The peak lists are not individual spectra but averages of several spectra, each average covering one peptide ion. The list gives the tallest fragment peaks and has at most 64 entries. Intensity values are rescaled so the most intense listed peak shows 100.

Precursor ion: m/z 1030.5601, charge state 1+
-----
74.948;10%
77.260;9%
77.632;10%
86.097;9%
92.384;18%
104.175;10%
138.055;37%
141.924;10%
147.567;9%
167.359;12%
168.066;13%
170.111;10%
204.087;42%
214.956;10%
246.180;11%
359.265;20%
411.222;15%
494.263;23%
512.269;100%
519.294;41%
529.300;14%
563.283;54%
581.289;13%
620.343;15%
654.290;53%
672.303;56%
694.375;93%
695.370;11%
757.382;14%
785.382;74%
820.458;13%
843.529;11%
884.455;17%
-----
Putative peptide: Q(-17.03)VSLTC(+57.02)LVK
Confidence: 99%
Mods: cyclisation to pyroglutamate on Q1 and carbamidomethylation on C6 | Share of listed intensity explained: 54% | Stretches of unproven order: Q1-V2, S3-L4
Interpreted peaks: 512.27 is b5; 785.38 is b7; 672.30 is b6; 654.29 is b6-H2O; 519.29 is y4; 494.26 is b5-H2O; 359.27 is y3; 884.46 is b8; 411.22 is b4; 620.34 is y5; 757.38 is a7; 820.46 is y7; 246.18 is y2; 86.10 is immonium L/I

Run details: Fragmentation was done with HCD.